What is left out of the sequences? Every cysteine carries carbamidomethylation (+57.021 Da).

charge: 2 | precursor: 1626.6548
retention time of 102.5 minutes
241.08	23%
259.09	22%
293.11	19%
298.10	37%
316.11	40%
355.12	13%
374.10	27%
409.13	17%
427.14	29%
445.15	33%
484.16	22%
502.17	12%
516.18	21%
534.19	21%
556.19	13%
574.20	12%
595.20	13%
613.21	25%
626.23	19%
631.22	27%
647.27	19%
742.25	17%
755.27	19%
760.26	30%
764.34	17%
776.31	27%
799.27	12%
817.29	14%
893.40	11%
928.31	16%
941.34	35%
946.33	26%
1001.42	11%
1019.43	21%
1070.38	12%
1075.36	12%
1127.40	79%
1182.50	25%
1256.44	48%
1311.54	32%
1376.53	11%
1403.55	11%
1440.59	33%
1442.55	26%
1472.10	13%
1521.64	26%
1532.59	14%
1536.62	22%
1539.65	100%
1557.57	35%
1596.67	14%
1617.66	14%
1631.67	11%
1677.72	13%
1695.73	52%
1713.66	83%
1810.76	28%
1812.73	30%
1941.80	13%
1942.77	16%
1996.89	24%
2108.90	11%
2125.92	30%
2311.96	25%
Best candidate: EDM(ox)AALEKDYEEVGVDSVEGEGEEEGEEY
Assignment confidence: near certain, 99%
Competing matches: n/a
Theoretical neutral mass: 3251.2984 Da
Share of listed intensity explained: 68%
Neutral mass: 3251.295 Da
Residues whose order the peaks leave open: E1-A5, K8-D9, S17-V18, G22-E23, E25-Y29
Labelled peaks:
241.08  int. EE-H2O
259.09  int. EE
293.11  y2-H2O
298.10  int. EGE-H2O
316.11  int. EGE
374.10  b3-H2O
516.18  b5-H2O
534.19  b5
626.23  y5
647.27  b6
755.27  y6
776.31  b7
941.34  y8
1001.42  b9-H2O
1019.43  b9
1070.38  y9
1127.40  y10
1182.50  b10
1256.44  y11
1311.54  b11
1440.59  b12
1442.55  y13
1521.64  b13-H2O
1539.65  b13
1557.57  y14
1596.67  b14
1617.66  parent-H2O²⁺
1677.72  b15-H2O
1695.73  b15
1713.66  y16
1810.76  b16
1812.73  y17
2108.90  b19-NH3
2125.92  b19
2311.96  b21

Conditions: The sample originates from Homo sapiens. Sample details: material: cell lysate; treatment: SPROX oxidation in chemical denaturant. Fragmentation: HCD.